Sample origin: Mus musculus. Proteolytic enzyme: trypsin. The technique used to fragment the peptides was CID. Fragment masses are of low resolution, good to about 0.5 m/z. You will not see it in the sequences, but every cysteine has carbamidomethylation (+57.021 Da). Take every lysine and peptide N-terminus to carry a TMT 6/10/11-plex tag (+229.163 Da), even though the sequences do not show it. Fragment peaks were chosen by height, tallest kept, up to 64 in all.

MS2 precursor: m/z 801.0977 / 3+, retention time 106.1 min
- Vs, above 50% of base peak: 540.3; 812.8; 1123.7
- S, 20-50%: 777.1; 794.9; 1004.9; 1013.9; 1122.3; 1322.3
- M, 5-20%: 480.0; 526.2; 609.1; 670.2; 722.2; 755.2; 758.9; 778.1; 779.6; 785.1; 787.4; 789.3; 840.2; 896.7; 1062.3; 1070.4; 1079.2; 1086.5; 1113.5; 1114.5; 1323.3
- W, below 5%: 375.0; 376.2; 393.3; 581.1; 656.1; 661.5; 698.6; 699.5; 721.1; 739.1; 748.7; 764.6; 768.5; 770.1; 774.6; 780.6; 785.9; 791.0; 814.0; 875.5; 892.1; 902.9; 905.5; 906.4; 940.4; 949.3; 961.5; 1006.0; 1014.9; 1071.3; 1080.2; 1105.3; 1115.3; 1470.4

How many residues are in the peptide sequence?
Residue count: 16.

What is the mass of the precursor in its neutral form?
Take the m/z, subtract 1.00728, multiply what remains by 3, and you get 2400.271 Da.

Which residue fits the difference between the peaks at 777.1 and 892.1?
A difference of 115.0 is observed; it matches aspartate (D), residue mass 115.0.

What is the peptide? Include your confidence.
YSEIKPYGLDWSELSR
Match probability: 0.99
Other possibilities: -

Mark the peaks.
812.8 b10^2, 540.3 b5^2, 777.1 y6, 1013.9 b13^2, 1004.9 y15^2 or b13-18^2, 794.9 p-18^3, 1322.3 y11, 896.7 y13^2 or b11-18^2, 778.1 y6 13C, 670.2 b7^2 or y15^3, 609.1 b3, 1323.3 y11 13C, 755.2 b9^2, 840.2 y12^2, 1062.3 y9, 1070.4 b14^2, 722.2 b4, 480.0 b2, 949.3 b12^2, 892.1 y7, 375.0 y3, 698.6 b8^2, 581.1 a3, 961.5 y14^2

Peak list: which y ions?
y3, y6, y7, y9, y11, y12 and y14.

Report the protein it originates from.
Astrotactin-1 (Astn1, Q61137), residues 1263 to 1278.